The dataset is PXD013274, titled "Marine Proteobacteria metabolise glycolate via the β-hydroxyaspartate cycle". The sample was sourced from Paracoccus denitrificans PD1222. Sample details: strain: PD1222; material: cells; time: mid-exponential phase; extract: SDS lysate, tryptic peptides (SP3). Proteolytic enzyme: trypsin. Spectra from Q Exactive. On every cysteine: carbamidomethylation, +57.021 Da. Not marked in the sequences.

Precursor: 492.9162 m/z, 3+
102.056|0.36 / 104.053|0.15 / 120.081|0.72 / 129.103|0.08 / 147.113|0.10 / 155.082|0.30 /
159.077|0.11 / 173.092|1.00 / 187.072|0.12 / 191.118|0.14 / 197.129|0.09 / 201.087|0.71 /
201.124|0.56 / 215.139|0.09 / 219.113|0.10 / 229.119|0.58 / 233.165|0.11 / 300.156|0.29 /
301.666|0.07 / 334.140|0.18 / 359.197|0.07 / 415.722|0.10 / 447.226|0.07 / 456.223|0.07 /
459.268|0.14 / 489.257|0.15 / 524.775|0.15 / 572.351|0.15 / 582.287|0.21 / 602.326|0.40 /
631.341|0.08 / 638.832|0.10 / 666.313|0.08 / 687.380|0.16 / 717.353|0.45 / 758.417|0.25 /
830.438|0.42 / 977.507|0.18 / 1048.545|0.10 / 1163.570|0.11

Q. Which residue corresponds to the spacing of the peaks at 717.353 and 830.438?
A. The interval measures 113.085 and matches leucine or isoleucine (L/I), residue mass 113.084.

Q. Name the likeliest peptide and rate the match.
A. AEIDAFLDSRPDK
Probability: 0.99

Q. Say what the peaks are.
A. immonium E (102.06); immonium F (120.08); y1-H2O (129.10); y1 (147.11); int(DA-CO) (159.08); a2 (173.09); int(DA) (187.07); int(AF-CO) (191.12); b2 (201.09); int(ID-CO) (201.12); int(AF) (219.11); int(ID) (229.12); int(IDA) (300.16); y5++ (301.67); int(DAF) (334.14); y3 (359.20); y7++ (415.72); int(IDAF) (447.23); int(DSRP) (456.22); y8++ (489.26); y9++ (524.78); y10++ (582.29); y5 (602.33); y11++ (638.83); y6 (717.35); y7 (830.44); y8 (977.51); y9 (1048.55); y10 (1163.57)

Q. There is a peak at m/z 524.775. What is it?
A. m/z 524.775 is labelled y9++, which refers to the last 9 residues (AFLDSRPDK), charge 2+.

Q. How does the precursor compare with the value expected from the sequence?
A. The calculated m/z equals 492.9158; accordingly, the error equals +0.8 ppm.